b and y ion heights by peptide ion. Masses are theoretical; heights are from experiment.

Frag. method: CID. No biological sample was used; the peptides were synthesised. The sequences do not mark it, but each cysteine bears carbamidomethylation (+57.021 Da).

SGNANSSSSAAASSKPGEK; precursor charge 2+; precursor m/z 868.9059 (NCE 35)
BEGIN PEAKS
- 330.141	7 <b4+>
- 333.177	3 <y3+>
- 430.230	100 <y4+>
- 444.184	4 <b5+>
- 531.216	4 <b6+>
- 558.325	17 <y5+>
- 560.286	2 <y12++>
- 618.248	4 <b7+>
- 645.357	21 <y6+>
- 647.318	2 <y14++>
- 654.295	3 <b15++>
- 702.821	5 <b16++>
- 704.339	19 <y15++>
- 705.280	4 <b8+>
- 731.332	2 <b17++>
- 732.389	70 <y7+>
- 739.858	10 <y16++>
- 792.312	5 <b9+>
- 796.879	19 <y17++>
- 803.426	81 <y8+>
- 825.390	3 <y18++>
- 874.463	12 <y9+>
- 934.386	7 <b11+>
- 945.500	31 <y10+>
- 1005.423	21 <b12+>
- 1032.532	37 <y11+>
- 1119.564	41 <y12+>
- 1179.487	4 <b14+>
- 1206.596	34 <y13+>
- 1293.628	39 <y14+>
- 1307.582	13 <b15+>
- 1407.671	9 <y15+>
- 1590.699	2 <b18+>
- 1592.751	2 <y17+>
END PEAKS

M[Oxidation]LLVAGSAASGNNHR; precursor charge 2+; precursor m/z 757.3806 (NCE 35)
BEGIN PEAKS
- 261.127	16 <b2+>
- 312.178	3 <y2+>
- 374.211	47 <b3+>
- 426.221	3 <y3+>
- 473.279	12 <b4+>
- 485.726	3 <y10++>
- 521.245	6 <y11++>
- 540.264	6 <y4+>
- 544.316	9 <b5+>
- 570.779	16 <y12++>
- 597.285	28 <y5+>
- 601.338	6 <b6+>
- 627.321	25 <y13++>
- 670.325	6 <b14++>
- 683.863	3 <y14++>
- 684.317	44 <y6+>
- 688.370	6 <b7+>
- 826.391	25 <y8+>
- 830.444	6 <b9+>
- 913.423	22 <y9+>
- 917.476	3 <b10+>
- 970.445	94 <y10+>
- 1041.482	100 <y11+>
- 1140.550	59 <y12+>
- 1253.635	9 <y13+>
- 1339.642	9 <b14+>
END PEAKS

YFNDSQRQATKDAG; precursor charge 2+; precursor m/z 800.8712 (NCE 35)
BEGIN PEAKS
- 262.103	3 <y3+>
- 311.139	8 <b2+>
- 345.674	1 <y7++>
- 390.198	8 <y4+>
- 423.725	4 <y8++>
- 425.182	4 <b3+>
- 487.754	3 <y9++>
- 491.246	7 <y5+>
- 531.270	9 <y10++>
- 540.209	16 <b4+>
- 562.283	5 <y6+>
- 627.241	1 <b5+>
- 645.805	21 <y12++>
- 670.323	19 <b11++>
- 690.342	2 <y7+>
- 719.339	31 <y13++>
- 727.837	100 <b12++>
- 755.299	11 <b6+>
- 763.355	41 <b13++>
- 846.443	8 <y8+>
- 911.401	6 <b7+>
- 974.501	2 <y9+>
- 1039.459	8 <b8+>
- 1061.533	20 <y10+>
- 1110.496	20 <b9+>
- 1176.560	2 <y11+>
- 1211.544	30 <b10+>
- 1339.639	2 <b11+>
END PEAKS

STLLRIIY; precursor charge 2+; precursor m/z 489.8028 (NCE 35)
BEGIN PEAKS
- 182.081	42 <y1+>
- 189.087	7 <b2+>
- 295.165	9 <y2+>
- 302.171	4 <b3+>
- 342.724	7 <b6++>
- 395.763	13 <y6++>
- 399.266	42 <b7++>
- 408.249	3 <y3+>
- 415.255	5 <b4+>
- 446.287	2 <y7++>
- 564.350	11 <y4+>
- 571.356	8 <b5+>
- 677.434	16 <y5+>
- 684.440	25 <b6+>
- 790.519	20 <y6+>
- 797.524	100 <b7+>
END PEAKS

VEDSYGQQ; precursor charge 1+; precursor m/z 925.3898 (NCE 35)
BEGIN PEAKS
- 275.135	1 <y2+>
- 332.156	8 <y3+>
- 344.145	3 <b3+>
- 431.177	6 <b4+>
- 495.220	17 <y4+>
- 582.252	15 <y5+>
- 594.241	28 <b5+>
- 651.262	6 <b6+>
- 697.279	18 <y6+>
- 779.321	100 <b7+>
- 826.321	2 <y7+>
END PEAKS

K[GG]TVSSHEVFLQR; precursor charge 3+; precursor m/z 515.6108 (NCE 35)
BEGIN PEAKS
- 175.119	6 <y1+>
- 208.634	1 <y3++>
- 282.169	3 <y4++>
- 303.178	11 <y2+>
- 309.166	2 <b5++>
- 331.703	3 <y5++>
- 344.193	8 <b2+>
- 377.696	41 <b6++>
- 396.224	1 <y6++>
- 416.262	33 <y3+>
- 442.217	100 <b7++>
- 443.261	19 <b3+>
- 464.754	18 <y7++>
- 491.751	77 <b8++>
- 508.270	10 <y8++>
- 530.293	7 <b4+>
- 551.786	36 <y9++>
- 563.330	86 <y4+>
- 565.285	21 <b9++>
- 601.320	79 <y10++>
- 617.325	10 <b5+>
- 621.828	8 <b10++>
- 651.844	65 <y11++>
- 662.398	70 <y5+>
- 685.857	6 <b11++>
- 754.384	6 <b6+>
- 791.441	44 <y6+>
- 883.427	4 <b7+>
- 928.500	2 <y7+>
- 982.495	1 <b8+>
END PEAKS

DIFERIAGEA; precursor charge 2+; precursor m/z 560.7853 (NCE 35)
BEGIN PEAKS
- 219.098	2 <y2+>
- 229.118	8 <b2+>
- 276.119	19 <y3+>
- 331.169	2 <b5++>
- 347.156	8 <y4+>
- 376.187	3 <b3+>
- 423.229	4 <b7++>
- 446.730	23 <y8++>
- 451.740	1 <b8++>
- 460.240	15 <y5+>
- 503.272	7 <y9++>
- 505.229	5 <b4+>
- 516.261	100 <b9++>
- 616.341	6 <y6+>
- 661.330	6 <b5+>
- 745.384	8 <y7+>
- 774.414	18 <b6+>
- 845.452	71 <b7+>
- 892.452	27 <y8+>
- 902.473	7 <b8+>
- 1031.516	2 <b9+>
END PEAKS

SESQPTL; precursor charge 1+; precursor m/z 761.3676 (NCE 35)
BEGIN PEAKS
- 217.082	4 <b2+>
- 233.150	3 <y2+>
- 304.114	3 <b3+>
- 330.202	100 <y3+>
- 432.173	37 <b4+>
- 458.261	6 <y4+>
- 529.225	8 <b5+>
- 545.293	16 <y5+>
- 630.273	31 <b6+>
END PEAKS

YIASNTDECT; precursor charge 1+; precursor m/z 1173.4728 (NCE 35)
BEGIN PEAKS
- 409.139	4 <y3+>
- 435.224	6 <b4+>
- 524.166	4 <y4+>
- 549.267	6 <b5+>
- 625.213	15 <y5+>
- 650.314	12 <b6+>
- 739.256	19 <y6+>
- 765.341	43 <b7+>
- 826.288	72 <y7+>
- 894.384	66 <b8+>
- 897.325	100 <y8+>
- 1010.410	7 <y9+>
- 1054.415	91 <b9+>
END PEAKS

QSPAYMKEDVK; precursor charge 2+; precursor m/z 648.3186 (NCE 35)
BEGIN PEAKS
- 216.098	5 <b2+>
- 246.181	91 <y2+>
- 313.151	1 <b3+>
- 361.208	6 <y3+>
- 375.197	2 <y6++>
- 384.188	1 <b4+>
- 403.697	1 <b7++>
- 456.728	4 <y7++>
- 468.218	1 <b8++>
- 490.251	11 <y4+>
- 492.247	3 <y8++>
- 525.732	2 <b9++>
- 540.773	100 <y9++>
- 547.251	6 <b5+>
- 575.266	10 <b10++>
- 584.289	12 <y10++>
- 618.346	17 <y5+>
- 678.292	4 <b6+>
- 749.386	21 <y6+>
- 806.387	2 <b7+>
- 912.450	11 <y7+>
- 935.429	5 <b8+>
- 983.487	2 <y8+>
- 1050.456	63 <b9+>
- 1080.539	53 <y9+>
- 1149.525	12 <b10+>
- 1167.571	2 <y10+>
END PEAKS

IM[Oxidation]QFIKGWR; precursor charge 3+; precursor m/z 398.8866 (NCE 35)
BEGIN PEAKS
- 175.119	1 <y1+>
- 181.103	1 <y2++>
- 261.127	5 <b2+>
- 273.661	5 <y4++>
- 330.203	2 <y5++>
- 361.198	3 <y2+>
- 389.185	3 <b3+>
- 403.737	1 <y6++>
- 418.220	15 <y3+>
- 467.767	24 <y7++>
- 536.254	5 <b4+>
- 541.284	100 <y8++>
- 546.315	7 <y4+>
- 649.338	2 <b5+>
- 659.399	1 <y5+>
END PEAKS